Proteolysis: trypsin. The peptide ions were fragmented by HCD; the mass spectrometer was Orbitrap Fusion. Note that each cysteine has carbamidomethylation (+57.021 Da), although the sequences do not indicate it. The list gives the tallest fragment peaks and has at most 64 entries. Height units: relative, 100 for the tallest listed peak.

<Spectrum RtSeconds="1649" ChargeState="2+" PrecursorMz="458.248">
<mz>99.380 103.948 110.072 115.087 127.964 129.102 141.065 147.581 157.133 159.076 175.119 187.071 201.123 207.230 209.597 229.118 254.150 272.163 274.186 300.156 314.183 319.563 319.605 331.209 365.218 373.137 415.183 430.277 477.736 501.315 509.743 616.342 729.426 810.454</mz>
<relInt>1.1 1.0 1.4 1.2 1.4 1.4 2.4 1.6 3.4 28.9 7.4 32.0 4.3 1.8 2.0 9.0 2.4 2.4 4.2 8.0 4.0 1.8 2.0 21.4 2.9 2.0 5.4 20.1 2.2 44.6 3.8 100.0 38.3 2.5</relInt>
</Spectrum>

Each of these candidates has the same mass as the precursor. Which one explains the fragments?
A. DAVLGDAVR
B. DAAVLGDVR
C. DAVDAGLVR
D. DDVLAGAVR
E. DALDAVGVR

E fits best. The b and y ions that match come to 5 for A, 5 for B, 5 for C, 2 for D and 11 for E.

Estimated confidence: 99%
Ions assigned:
159.076 a(2)
175.119 y(1)
187.071 b(2)
201.123 int. LD-CO
229.118 int. LD
272.163 a(3)
274.186 y(2)
300.156 b(3)
314.183 y(3)-NH3
331.209 y(3)
365.218 y(7)^2
415.183 b(4)
430.277 y(4)
501.315 y(5)
616.342 y(6)
729.426 y(7)